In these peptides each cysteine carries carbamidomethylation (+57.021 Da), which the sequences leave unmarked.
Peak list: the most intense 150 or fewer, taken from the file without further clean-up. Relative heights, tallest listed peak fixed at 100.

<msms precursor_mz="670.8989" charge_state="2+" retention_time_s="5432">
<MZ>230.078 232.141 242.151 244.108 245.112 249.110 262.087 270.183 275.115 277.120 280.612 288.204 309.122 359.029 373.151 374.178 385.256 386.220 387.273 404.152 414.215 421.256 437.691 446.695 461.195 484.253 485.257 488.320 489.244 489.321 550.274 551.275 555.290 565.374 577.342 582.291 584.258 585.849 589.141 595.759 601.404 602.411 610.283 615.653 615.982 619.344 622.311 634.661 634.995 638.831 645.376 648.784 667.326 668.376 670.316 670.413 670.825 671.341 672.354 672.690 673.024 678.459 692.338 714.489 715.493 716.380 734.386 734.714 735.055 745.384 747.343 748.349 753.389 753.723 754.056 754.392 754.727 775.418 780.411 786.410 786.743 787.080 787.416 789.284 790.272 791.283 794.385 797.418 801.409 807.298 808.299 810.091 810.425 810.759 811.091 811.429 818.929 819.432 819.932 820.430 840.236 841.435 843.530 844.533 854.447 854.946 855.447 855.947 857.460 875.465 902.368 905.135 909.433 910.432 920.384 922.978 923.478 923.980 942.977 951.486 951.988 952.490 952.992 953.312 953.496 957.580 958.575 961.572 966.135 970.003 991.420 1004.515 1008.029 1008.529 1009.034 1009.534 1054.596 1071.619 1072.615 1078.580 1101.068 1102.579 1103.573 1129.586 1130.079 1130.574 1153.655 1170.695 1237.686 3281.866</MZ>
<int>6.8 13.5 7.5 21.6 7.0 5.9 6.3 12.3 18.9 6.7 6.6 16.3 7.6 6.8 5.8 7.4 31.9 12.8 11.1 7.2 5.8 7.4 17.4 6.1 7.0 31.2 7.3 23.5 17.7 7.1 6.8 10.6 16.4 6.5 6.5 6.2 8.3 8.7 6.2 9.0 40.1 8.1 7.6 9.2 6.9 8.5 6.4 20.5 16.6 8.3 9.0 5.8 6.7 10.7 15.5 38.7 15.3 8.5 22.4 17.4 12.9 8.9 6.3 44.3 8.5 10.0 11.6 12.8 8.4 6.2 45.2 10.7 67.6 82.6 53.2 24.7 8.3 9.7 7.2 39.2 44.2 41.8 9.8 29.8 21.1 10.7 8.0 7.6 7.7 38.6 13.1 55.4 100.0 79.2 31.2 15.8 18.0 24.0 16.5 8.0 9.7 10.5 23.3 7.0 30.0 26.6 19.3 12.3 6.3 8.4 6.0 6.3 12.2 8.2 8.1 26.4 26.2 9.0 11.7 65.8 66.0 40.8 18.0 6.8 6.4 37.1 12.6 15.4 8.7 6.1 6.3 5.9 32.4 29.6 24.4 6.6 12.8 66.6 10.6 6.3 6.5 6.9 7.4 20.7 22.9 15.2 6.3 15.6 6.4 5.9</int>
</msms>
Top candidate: GIVNNELLTVLR
Confidence: 0.99
Molecular formula: C59H105N17O18 | Theoretical neutral mass: 1339.7823 Da | Intensity explained: 14% | Cleavages seen: 9 of 11 | Protein match: Uncharacterized protein (CHLRE_03g144324v5, A0A2K3DV32) | Residues: 416-427 | Species: Chlamydomonas reinhardtii | Neutral mass: 1339.783 Da
Interpreted peaks: 270.18: b3 | 288.20: y2 | 387.27: y3 | 488.32: y4 | 489.32: y4 13C | 577.34: y10-NH3 2+ | 585.85: y10 2+ | 601.40: y5 | 602.41: y5 13C | 610.28: b6-NH3 | 714.49: y6 | 715.49: y6 13C | 843.53: y7 | 844.53: y7 13C | 957.58: y8 | 1054.60: y9-NH3 | 1071.62: y9 | 1072.62: y9 13C | 1153.66: y10-NH3 | 1170.70: y10

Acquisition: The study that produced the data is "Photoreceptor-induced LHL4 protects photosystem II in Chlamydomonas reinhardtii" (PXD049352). Sample: Chlamydomonas reinhardtii. Digestion: trypsin. Instrument of acquisition: Orbitrap Exploris 480.